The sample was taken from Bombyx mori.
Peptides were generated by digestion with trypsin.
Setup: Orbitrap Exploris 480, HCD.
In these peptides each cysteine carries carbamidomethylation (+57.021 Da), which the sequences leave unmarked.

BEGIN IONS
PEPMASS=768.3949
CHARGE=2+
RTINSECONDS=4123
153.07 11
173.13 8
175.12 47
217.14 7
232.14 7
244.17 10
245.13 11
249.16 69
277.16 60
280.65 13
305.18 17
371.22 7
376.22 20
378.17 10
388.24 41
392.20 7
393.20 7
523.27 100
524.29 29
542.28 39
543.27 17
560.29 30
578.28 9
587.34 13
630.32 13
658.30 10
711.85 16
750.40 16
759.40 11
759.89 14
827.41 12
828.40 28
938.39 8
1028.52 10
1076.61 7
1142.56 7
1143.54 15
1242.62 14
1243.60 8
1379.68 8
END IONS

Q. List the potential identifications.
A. IYVDSIGLDGDGRR [near certain]

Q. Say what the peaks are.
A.
- y1, 175.12
- y3, 388.24
- y5, 560.29
- y10++, 523.27
- y12++, 630.32
- y13++, 711.85
- b2, 277.16
- b3, 376.22
- b5, 578.28
- y3-NH3, 371.22
- y5-H2O, 542.28
- y6-NH3, 658.30
- y8-H2O, 827.41
- y8-NH3, 828.40
- y10-NH3, 1028.52
- y11-H2O, 1142.56
- y11-NH3, 1143.54
- y12-NH3, 1242.62
- a2, 249.16
- p-H2O++, 759.40
- p-NH3++, 759.89
- internal YVD, 378.17

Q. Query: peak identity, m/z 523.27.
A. m/z 523.27, ion y10++, the last 10 residues (SIGLDGDGRR), charge 2+.

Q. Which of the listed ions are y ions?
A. y1, y3, y5, y10, y12 and y13.

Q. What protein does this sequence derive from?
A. EGF-like domain-containing protein (692651, A0A8R2R6E2), residues 756 to 769; it is shared, with other genes numbering 1.